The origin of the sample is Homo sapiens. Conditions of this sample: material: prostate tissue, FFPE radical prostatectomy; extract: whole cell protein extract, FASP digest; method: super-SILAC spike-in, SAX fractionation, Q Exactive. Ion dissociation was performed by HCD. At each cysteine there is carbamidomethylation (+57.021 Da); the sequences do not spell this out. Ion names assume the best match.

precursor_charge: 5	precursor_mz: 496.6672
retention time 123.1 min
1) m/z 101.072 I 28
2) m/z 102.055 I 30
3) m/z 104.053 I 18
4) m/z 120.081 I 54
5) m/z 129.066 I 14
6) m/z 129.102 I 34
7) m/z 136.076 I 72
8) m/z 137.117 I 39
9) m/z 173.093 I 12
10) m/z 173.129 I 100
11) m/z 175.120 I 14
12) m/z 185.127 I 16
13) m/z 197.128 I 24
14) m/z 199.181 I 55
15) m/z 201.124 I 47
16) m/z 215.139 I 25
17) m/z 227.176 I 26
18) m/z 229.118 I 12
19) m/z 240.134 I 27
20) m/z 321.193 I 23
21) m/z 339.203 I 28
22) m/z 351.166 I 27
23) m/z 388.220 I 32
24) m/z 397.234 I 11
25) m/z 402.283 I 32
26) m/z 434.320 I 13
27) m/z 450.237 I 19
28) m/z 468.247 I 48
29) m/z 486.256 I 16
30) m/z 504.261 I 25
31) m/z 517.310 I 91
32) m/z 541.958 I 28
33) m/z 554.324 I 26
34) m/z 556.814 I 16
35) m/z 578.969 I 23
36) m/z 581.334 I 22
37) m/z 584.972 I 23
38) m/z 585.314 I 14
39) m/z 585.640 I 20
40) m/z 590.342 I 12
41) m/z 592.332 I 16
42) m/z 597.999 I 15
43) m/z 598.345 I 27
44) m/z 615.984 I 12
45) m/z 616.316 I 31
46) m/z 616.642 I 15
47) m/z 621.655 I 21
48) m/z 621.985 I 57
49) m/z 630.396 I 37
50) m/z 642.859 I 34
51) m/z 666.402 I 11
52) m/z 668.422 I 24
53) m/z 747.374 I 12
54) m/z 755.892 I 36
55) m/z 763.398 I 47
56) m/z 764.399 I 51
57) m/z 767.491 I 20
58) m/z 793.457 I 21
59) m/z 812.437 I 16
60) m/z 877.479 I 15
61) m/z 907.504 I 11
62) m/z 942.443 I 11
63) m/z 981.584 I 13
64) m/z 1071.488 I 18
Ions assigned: 175.120 -> y1 +R, 402.283 -> y3 +KV, 517.310 -> y4 +D, 630.396 -> y5 +I, 793.457 -> y6 +Y, 397.234 -> y6++, 907.504 -> y7 +N, 755.892 -> y12++, 504.261 -> y12+++, 812.437 -> y13++ +L, 541.958 -> y13+++, 584.972 -> y14+++ +E, 486.256 -> b4, 747.374 -> y12-NH3++, 240.134 -> b2-H2O, 339.203 -> b3-H2O, 468.247 -> b4-H2O, 581.334 -> b5-H2O, 102.055 -> a1, 101.072 -> imm Q, 120.081 -> imm F, 136.076 -> imm Y
Possible sequences: {"EKVELQELNDRFANYIDKVR": "99%"}
Modified residues: none; Formula: C109H175N31O35; Calculated mass: 2478.2867 Da; Backbone bonds with an ion: 10 of 19; Precursor neutral mass: 2478.300 Da